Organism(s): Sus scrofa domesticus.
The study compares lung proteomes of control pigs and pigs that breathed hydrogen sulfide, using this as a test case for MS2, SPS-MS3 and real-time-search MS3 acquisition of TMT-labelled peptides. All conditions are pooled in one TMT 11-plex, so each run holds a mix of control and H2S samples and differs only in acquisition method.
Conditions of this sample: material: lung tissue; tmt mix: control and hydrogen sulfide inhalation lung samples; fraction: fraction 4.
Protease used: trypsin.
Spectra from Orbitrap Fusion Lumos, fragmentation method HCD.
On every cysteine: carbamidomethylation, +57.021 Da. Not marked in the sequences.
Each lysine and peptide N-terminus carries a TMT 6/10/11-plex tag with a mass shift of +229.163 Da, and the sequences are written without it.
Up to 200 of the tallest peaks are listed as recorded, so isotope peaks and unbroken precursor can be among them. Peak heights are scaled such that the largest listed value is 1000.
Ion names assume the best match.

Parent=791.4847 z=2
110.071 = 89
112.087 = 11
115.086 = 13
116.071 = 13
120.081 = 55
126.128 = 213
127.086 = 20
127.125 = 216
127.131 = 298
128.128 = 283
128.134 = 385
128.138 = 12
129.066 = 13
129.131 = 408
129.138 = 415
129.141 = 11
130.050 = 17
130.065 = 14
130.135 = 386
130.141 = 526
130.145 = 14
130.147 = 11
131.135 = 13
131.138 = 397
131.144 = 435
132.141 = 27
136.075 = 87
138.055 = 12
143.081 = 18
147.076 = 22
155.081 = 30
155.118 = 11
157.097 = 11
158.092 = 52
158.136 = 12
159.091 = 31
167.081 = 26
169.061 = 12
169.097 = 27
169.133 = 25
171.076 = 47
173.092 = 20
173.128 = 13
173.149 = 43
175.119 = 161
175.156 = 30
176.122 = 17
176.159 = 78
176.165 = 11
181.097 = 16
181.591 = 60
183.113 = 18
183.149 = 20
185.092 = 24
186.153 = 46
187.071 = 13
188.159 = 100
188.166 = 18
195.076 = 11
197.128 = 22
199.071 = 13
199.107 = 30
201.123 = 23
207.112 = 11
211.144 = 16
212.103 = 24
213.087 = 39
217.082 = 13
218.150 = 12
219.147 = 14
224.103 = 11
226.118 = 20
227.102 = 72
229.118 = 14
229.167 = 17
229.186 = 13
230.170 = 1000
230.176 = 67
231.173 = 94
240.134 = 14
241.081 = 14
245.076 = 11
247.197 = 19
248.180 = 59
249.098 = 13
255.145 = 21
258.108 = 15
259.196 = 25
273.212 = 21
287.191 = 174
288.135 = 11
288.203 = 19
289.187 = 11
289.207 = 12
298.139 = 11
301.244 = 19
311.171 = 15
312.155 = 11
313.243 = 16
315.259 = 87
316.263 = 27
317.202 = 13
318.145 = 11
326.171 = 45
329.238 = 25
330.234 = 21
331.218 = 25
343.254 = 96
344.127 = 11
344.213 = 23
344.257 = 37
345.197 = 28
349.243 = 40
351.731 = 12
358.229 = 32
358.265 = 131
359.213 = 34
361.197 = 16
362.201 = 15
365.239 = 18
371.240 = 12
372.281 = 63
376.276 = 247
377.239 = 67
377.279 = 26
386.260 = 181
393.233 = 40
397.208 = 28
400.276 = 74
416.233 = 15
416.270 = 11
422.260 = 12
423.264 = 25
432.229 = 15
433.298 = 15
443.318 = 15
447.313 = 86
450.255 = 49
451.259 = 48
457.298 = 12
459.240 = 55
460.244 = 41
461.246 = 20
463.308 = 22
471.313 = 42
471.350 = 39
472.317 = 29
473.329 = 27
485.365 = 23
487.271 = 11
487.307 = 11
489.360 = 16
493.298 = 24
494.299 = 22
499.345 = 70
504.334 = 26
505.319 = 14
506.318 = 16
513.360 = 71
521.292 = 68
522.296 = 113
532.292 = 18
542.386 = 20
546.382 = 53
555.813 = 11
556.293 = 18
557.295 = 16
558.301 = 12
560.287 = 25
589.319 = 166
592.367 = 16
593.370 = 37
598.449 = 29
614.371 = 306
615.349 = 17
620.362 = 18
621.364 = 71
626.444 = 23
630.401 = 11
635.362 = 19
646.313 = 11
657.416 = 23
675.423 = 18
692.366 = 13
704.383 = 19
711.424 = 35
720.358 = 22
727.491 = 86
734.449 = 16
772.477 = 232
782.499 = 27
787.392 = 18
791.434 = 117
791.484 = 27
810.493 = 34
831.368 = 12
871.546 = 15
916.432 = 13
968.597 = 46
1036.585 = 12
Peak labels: 230.170 (tag ion), 130.141 (tag reporter), 131.144 (tag reporter), 129.138 (tag reporter), 129.131 (tag reporter), 131.138 (tag reporter), 130.135 (tag reporter), 128.134 (tag reporter), 614.371 (b4), 127.131 (tag reporter), 128.128 (tag reporter), 376.276 (y1), 772.477 (y5), 127.125 (tag reporter), 126.128 (tag reporter), 386.260 (b2), 287.191 (b1), 358.265 (a2), 522.296 (int PVPEV), 231.173 (tag ion isotope), 447.313 (y2), 499.345 (b3), 546.382 (y3), 968.597 (y7), 326.171 (int IDP), 471.350 (a3), 711.424 (b5), 810.493 (b6), 397.208 (int PEVA), 782.499 (a6), 791.484 (precursor 2+), 132.141 (tag reporter isotope), 377.279 (y1 isotope), 259.196 (a1), 657.416 (y4-H2O), 675.423 (y4), 871.546 (y6), 130.145 (tag reporter), 131.135 (tag reporter), 1036.585 (b8), 128.138 (tag reporter), 312.155 (int DPV), 129.141 (tag reporter), 130.147 (tag reporter)
Leading candidate: GVIDPVPEVAK 99%
Mods: only the fixed ones; Monoisotopic mass: 1580.9543 Da; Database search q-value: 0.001; Precursor neutral mass: 1580.955 Da; Specificity: one end was not made by the enzyme; Stretches of unproven order: none